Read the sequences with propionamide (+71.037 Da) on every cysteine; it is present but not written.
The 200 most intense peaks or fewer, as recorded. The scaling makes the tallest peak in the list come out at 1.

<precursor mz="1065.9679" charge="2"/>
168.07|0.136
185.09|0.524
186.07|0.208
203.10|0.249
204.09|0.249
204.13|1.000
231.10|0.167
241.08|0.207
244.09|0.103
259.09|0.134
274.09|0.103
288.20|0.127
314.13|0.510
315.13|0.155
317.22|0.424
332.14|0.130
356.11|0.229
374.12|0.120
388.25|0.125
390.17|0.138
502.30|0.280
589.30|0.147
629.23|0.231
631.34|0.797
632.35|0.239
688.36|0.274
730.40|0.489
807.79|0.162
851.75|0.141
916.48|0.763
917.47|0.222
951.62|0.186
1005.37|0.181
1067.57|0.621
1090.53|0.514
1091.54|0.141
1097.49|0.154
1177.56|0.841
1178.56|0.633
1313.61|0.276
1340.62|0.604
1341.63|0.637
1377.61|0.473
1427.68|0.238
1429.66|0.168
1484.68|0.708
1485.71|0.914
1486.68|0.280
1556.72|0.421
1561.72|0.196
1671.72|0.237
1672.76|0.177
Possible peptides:
- TTEEDAGSYSCWVENAIGK, 99%
Modifications: only the fixed ones
Calculated mass: 2129.9212 Da
Error: +0.0 ppm
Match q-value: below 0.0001
Protein's organism: Homo sapiens
Order taken from the database: E4-A6, G7-S8, G18-K19
Fragment ions:
  185.09 b2-H2O
  203.10 b2
  204.13 y2
  231.10 internal TE
  241.08 internal EE-H2O
  244.09 internal EN
  259.09 internal EE
  314.13 b3-H2O
  315.13 internal ENA
  317.22 y3
  332.14 b3
  356.11 internal EED-H2O
  374.12 internal EED
  388.25 y4
  502.30 y5
  629.23 b6-H2O
  631.34 y6
  730.40 y7
  916.48 y8
  1090.53 y9
  1177.56 y10
  1178.56 y10 M+1
  1340.62 y11
  1341.63 y11 M+1
  1484.68 y13

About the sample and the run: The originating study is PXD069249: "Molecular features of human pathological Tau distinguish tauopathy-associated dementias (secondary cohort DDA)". The origin of the sample is Homo sapiens. Sample details: material: brain tissue, Brodmann area 39; extract: sarkosyl-insoluble fraction; clinical group: Pick's disease. Digest: trypsin. Measured on Q Exactive HF (HCD).